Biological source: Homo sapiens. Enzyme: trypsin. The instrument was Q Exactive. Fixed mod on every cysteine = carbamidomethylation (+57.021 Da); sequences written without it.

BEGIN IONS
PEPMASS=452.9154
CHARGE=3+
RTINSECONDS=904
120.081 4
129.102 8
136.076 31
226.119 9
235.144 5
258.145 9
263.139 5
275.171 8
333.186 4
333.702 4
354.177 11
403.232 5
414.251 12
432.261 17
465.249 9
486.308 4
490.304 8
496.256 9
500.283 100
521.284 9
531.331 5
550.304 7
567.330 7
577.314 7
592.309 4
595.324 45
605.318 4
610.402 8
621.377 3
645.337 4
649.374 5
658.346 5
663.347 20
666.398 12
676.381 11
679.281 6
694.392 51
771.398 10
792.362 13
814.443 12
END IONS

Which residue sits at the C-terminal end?
That is lysine (K).

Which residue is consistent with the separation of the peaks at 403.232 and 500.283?
The gap amounts to 97.051; the matching residue is proline (P) at residue mass 97.053.

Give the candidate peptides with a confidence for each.
GFKVYVYPQQK [0.99]

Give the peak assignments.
[(120.081, "imm(F)"), (129.102, "y1-H2O"), (136.076, "imm(Y)"), (226.119, "internal-PQ"), (235.144, "internal-VY-CO"), (258.145, "y2-NH3"), (263.139, "internal-VY"), (275.171, "y2"), (354.177, "internal-PQQ"), (403.232, "y3"), (414.251, "b4-H2O"), (432.261, "b4"), (490.304, "internal-KVYV"), (500.283, "y4"), (567.330, "a5"), (577.314, "b5-H2O"), (595.324, "b5"), (663.347, "y5"), (666.398, "a6"), (676.381, "b6-H2O"), (694.392, "b6")]

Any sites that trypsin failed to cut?
1: after K3.

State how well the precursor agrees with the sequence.
The error is +0.4 ppm relative to the theoretical m/z of 452.9152.